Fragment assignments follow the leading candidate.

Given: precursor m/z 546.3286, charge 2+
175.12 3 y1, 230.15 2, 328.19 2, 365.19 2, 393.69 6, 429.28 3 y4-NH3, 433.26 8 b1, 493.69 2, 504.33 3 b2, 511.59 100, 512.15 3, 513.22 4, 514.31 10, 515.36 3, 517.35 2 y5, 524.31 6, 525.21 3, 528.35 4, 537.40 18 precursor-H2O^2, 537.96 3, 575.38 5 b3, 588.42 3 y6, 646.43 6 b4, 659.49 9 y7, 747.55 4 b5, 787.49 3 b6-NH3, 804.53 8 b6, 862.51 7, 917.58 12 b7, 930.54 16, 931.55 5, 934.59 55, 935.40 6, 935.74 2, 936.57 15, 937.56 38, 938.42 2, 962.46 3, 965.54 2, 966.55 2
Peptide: [TMTpro]-QAAATGLR, probability 0.99
Mods: a TMTpro tag on the N-terminus; Formula: C40[13C]7H83N13[15N]2O14; Calculated mass: 1090.6419 Da; Precursor mass error: +0.6 ppm; Share of listed intensity explained: 22%; Backbone bonds with an ion: 7 of 7; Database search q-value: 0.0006; Organism: Streptomyces formicae

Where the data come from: The material is from Streptomyces formicae. Experimental condition: material: whole-cell biomass; medium: SFM agar; time: 5 days growth. Protease for the digest: trypsin. The peptide ions were fragmented by CID; the mass spectrometer was Orbitrap Eclipse. MS2 resolution: low (0.5 m/z tolerance).